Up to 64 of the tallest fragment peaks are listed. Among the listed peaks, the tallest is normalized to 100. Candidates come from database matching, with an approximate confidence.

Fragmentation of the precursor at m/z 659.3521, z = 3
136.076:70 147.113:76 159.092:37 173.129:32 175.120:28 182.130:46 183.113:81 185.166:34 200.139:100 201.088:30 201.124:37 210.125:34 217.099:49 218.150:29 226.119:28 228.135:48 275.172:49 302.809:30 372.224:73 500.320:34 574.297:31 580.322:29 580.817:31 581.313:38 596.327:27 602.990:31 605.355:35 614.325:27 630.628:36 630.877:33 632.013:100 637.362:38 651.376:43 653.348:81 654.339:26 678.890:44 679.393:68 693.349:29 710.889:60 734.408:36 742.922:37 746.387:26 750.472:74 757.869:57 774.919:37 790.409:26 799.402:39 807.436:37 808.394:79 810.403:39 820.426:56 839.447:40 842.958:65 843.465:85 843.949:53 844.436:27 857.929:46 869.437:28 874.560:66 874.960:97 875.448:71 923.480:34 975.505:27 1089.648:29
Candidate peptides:
1. QVAEQFLNM[Oxidation]RGGLGLAGAK | 99%
Molecular formula: C85H142N26O26S
Error: +1.8 ppm
Bond coverage: 10 of 18
Taxon: Mus musculus
Precursor neutral mass: 1975.034 Da
Residues the ladder does not order: Q1-V2, N8-R10, G11-A16
Assignments: 147.113 (y1) | 200.139 (a2) | 201.124 (y2-NH3) | 210.125 (b2-H2O) | 218.150 (y2) | 228.135 (b2) | 275.172 (y3) | 372.224 (y9++) | 580.817 (y12++) | 605.355 (y13-CH4SO++) | 637.362 (y13++) | 653.348 (prec-H2O+++) | 678.890 (y14-CH4SO++) | 679.393 (y14-CH4SO++ isotope) | 710.889 (y14++) | 742.922 (y15-CH4SO++) | 774.919 (y15++) | 799.402 (b7-NH3) | 839.447 (y16++) | 842.958 (y17-CH4SO++) | 843.465 (y17-CH4SO++ isotope) | 874.960 (y17++)

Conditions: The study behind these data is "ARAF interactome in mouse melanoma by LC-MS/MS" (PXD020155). Material from Mus musculus was analysed. Sample details: strain: NRAS-mutated mouse melanoma cells; material: cultured melanoma cells; medium: HAM F-12 with 10% fetal bovine serum; extract: anti-ARAF immunoprecipitation, on-bead tryptic digest. Digestion of the proteins employed trypsin. Spectra were acquired by HCD fragmentation; the instrument was Q Exactive HF-X.